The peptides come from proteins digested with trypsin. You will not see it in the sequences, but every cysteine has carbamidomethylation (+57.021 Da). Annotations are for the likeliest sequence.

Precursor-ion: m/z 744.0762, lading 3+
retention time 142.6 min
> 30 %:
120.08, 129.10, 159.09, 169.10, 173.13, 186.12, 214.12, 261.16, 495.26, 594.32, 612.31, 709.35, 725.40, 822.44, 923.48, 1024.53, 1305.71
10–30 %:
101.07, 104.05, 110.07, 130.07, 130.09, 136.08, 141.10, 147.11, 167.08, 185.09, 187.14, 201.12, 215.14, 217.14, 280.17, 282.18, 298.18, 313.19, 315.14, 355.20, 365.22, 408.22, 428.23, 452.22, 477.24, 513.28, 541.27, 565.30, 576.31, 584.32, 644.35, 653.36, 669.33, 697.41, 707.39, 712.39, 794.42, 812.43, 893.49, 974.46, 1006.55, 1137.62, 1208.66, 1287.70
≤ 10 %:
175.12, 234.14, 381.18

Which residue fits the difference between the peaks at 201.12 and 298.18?
Taking the difference yields 97.06, in agreement with proline (P), residue mass 97.05.

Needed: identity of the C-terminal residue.
That is lysine (K).

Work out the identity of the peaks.
147.11 (y_1 +K); 261.16 (y_2 +N); 408.22 (y_3 +F); 495.26 (y_4 +S); 594.32 (y_5 +V); 709.35 (y_6 +D); 822.44 (y_7 +L); 923.48 (y_8 +T); 1024.53 (y_9 +T); 1137.62 (y_10 +L); 1208.66 (y_11 +A); 1305.71 (y_12 +P); 653.36 (y_12^2); 201.12 (b_2 +SL); 298.18 (b_3 +P); 812.43 (b_8); 129.10 (y_1-H2O); 130.09 (y_1-NH3); 477.24 (y_4-H2O); 576.31 (y_5-H2O); 1287.70 (y_12-H2O); 644.35 (y_12-H2O^2); 1006.55 (y_19-H2O^2); 280.17 (b_3-H2O); 794.42 (b_8-H2O); 173.13 (a_2); 141.10 (PA-CO internal); 167.08 (PS-H2O internal); 169.10 (PA internal); 185.09 (PS internal); 187.14 (LT-CO internal); 215.14 (LT internal); 282.18 (ALP internal); 315.14 (GWA internal); 355.20 (PSLG internal); 428.23 (LGWA internal); 612.31 (PSLGWA internal); 120.08 (F immonium); 159.09 (W immonium)

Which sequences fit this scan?
SLPSLGWALPALTTLDVSFNK (99%)

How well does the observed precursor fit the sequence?
The error is +1.0 ppm relative to the theoretical m/z of 744.0754.

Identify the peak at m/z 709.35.
The peak at m/z 709.35 is the ion y_6, which here means the last 6 residues (DVSFNK), charge 1+.